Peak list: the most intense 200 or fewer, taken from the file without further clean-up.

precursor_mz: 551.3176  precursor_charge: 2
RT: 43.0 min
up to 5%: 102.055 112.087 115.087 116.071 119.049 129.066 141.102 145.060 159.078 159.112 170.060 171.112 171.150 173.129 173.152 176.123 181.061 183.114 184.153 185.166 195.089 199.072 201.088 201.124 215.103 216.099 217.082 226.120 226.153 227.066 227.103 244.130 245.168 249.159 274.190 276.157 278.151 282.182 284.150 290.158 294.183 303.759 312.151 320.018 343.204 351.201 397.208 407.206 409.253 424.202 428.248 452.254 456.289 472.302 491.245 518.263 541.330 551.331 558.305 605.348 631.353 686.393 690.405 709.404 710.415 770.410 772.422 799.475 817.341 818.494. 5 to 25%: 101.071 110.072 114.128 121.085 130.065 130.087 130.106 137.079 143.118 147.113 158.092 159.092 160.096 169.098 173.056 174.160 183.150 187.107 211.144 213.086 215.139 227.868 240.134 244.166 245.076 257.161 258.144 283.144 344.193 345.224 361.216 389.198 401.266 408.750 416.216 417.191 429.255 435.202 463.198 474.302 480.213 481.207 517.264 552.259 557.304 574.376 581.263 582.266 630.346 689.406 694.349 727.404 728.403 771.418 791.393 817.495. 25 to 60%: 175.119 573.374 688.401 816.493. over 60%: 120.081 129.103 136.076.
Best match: DGIKDVISVR [99%]
Theoretical neutral mass: 1100.6190 Da
Source protein: GH20802p (Dmel\CG2233, Q9W3L4)
Protein's organism: Drosophila melanogaster
Peak labels: 112.087: imm(R-NH3), 145.060: a2, 158.092: y1-NH3, 173.056: b2, 175.119: y1, 176.123: y1 isotope, 257.161: y2-NH3, 258.144: a3, 274.190: y2, 343.204: y3-H2O, 344.193: y3-NH3, 361.216: y3, 397.208: b4-NH3, 408.750: y7²⁺, 409.253: y7²⁺ isotope, 456.289: y4-H2O, 474.302: y4, 573.374: y5, 574.376: y5 isotope, 688.401: y6, 689.406: y6 isotope, 690.405: y6 2nd isotope, 799.475: y7-NH3, 816.493: y7, 817.495: y7 isotope, 818.494: y7 2nd isotope

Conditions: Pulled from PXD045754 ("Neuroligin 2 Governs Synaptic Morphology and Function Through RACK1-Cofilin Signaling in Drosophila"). Sampled organism(s): Drosophila melanogaster. Cleavage enzyme: trypsin. MS/MS on Q Exactive, fragmentation by HCD.